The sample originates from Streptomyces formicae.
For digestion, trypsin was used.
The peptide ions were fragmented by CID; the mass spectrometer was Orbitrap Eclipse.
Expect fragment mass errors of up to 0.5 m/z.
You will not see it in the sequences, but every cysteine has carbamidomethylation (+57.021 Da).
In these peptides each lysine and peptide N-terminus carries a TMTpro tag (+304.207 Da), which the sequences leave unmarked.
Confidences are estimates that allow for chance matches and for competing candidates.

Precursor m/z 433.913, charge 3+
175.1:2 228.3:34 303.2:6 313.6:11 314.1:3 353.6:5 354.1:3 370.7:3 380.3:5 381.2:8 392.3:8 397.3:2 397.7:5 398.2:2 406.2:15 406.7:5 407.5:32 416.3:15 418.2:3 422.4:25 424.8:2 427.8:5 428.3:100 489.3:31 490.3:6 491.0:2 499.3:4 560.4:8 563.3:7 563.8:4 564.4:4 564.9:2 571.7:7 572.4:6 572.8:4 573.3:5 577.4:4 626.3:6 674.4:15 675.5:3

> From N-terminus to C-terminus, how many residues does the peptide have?
8 residues.

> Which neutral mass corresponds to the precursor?
Subtract 1.00728 from the m/z and multiply the result by 3: 1298.717 Da.

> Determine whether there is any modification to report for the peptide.
None.

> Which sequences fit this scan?
LAANHWQR (prob. 99%)

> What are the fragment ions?
y1 175.1
y2 303.2
y4++ 313.6
y5++ 370.7
y6++ or b5++ 406.2
b1 418.2
y3 489.3
b6++ 499.3
b3 560.4
b7++ 563.3
y4 626.3
b4 674.4
b4 M+1 675.5

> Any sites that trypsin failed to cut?
Zero missed sites.

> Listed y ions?
y1, y2, y3, y4 and y5.

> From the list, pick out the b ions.
b1, b3, b4, b6 and b7.

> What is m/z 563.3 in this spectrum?
The m/z 563.3 peak is b7++, meaning the first 7 residues (LAANHWQ), charge 2+.